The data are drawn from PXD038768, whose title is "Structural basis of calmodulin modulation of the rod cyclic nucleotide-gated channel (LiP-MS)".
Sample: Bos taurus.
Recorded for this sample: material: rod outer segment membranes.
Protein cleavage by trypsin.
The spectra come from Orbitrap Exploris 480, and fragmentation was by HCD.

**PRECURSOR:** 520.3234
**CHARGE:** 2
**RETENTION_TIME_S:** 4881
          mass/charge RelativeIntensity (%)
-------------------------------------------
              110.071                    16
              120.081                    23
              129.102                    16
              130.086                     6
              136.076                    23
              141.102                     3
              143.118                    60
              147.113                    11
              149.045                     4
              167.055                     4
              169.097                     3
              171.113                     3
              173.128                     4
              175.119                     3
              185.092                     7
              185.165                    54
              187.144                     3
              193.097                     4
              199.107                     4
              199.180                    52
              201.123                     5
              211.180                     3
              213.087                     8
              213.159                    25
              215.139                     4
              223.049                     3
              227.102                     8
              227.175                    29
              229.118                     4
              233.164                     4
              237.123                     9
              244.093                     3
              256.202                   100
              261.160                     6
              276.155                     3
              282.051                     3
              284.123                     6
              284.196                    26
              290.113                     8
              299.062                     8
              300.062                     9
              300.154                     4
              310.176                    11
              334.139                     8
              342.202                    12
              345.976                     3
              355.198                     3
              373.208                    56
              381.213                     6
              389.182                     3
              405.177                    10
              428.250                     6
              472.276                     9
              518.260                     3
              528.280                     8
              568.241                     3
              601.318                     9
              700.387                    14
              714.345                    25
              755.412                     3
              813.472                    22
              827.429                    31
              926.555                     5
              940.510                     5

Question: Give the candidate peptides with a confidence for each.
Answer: ILLVEVPEK
Chance of being right: 99%

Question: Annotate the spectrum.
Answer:
129.102,y1-H2O
130.086,y1-NH3
147.113,y1
199.180,a2
227.175,b2
276.155,y2
342.202,int. LVE
355.198,y3-H2O
373.208,y3
472.276,y4
601.318,y5
700.387,y6
813.472,y7
926.555,y8

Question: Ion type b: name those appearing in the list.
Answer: b2.

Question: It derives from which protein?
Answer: Cyclic nucleotide-gated channel beta-1 (CNGB1, Q28181), residues 1359 to 1367 (not unique: other genes encoding it, 1).